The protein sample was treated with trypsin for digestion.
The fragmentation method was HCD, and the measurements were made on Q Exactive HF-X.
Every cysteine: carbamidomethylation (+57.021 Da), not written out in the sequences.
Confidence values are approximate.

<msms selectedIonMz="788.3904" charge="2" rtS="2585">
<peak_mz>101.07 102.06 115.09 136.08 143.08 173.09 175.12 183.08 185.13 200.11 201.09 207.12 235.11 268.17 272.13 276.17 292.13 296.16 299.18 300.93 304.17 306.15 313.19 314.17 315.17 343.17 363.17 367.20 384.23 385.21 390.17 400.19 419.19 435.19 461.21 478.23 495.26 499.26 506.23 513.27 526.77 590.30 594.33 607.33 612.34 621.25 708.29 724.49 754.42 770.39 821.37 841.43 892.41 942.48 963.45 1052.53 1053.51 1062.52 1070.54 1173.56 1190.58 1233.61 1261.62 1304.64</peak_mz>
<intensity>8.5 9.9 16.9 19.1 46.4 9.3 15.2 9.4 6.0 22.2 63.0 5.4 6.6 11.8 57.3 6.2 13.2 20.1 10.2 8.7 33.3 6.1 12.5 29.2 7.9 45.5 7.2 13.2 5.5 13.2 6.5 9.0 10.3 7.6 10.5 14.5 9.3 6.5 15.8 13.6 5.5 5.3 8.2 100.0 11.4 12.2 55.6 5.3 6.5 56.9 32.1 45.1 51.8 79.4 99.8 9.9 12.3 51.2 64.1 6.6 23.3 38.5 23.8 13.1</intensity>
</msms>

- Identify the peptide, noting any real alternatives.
  AAEAYQTAYPSFTR (confidence 99%)

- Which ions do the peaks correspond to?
  101.07 is Q immonium; 102.06 is E immonium; 115.09 is a2; 136.08 is Y immonium; 143.08 is b2; 173.09 is internal TA; 175.12 is y1; 207.12 is internal AY-CO; 235.11 is internal AY; 272.13 is b3; 276.17 is y2; 292.13 is internal YQ; 315.17 is a4; 343.17 is b4; 363.17 is internal AYQ; 435.19 is internal AEAY; 478.23 is a5; 506.23 is b5; 526.77 is y9-H2O(2+); 590.30 is y5-NH3; 607.33 is y5; 770.39 is y6; 841.43 is y7; 942.48 is y8; 1052.53 is y9-H2O; 1053.51 is y9-NH3; 1070.54 is y9; 1233.61 is y10; 1304.64 is y11
Probably mixed in: EAIAQVAAISSDDER [z=2] - 201.09 is b2; 304.17 is y2; 314.17 is b3; 385.21 is b4; 419.19 is y3; 513.27 is b5; 612.34 is b6; 621.25 is y5; 708.29 is y6; 754.42 is b8; 821.37 is y7; 892.41 is y8; 963.45 is y9; 1062.52 is y10; 1190.58 is y11; 1261.62 is y12